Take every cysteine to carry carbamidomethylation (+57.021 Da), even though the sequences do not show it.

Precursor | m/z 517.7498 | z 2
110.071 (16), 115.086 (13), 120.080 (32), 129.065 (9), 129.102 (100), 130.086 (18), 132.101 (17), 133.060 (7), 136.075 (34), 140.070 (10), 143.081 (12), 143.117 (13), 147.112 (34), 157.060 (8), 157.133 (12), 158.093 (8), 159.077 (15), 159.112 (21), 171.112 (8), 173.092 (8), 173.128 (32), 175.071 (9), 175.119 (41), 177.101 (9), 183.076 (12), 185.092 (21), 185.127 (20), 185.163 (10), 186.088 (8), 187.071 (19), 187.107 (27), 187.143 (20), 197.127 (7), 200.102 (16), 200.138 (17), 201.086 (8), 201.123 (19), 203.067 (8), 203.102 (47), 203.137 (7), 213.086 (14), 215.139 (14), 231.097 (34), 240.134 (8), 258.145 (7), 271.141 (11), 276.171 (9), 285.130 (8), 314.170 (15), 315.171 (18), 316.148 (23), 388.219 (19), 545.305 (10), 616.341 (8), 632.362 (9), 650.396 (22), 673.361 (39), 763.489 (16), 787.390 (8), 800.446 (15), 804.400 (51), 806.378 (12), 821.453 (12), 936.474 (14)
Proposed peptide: TEMGALQER (0.99)
Mods: none; Elemental formula: C41H71N13O16S; Theoretical neutral mass: 1033.4862 Da; Precursor mass error: -1.2 ppm; Share of listed intensity explained: 22%; Backbone bonds with an ion: 5 of 8; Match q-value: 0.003; Observed mass: 1033.485 Da
What each peak is: y1 at 175.119, y4 at 545.305, y5 at 616.341, y6 at 673.361, y7 at 804.400, b2 at 231.097, y1-NH3 at 158.093, b2-H2O at 213.086, a2 at 203.102

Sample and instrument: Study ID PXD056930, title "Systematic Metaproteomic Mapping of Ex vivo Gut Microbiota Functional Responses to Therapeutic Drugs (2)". Ex vivo fecal microbiota cultured with drugs; proteins trypsin-digested; label-free nanoLC-MS/MS on C18 tip column, 1 h gradient, Orbitrap Exploris 480, DDA top-15 HCD. Sample details: organism: human gut metagenome; material: feces (ex vivo cultured gut microbiota). Digestion: trypsin. Fragment spectra were generated by HCD and measured on Orbitrap Exploris 480.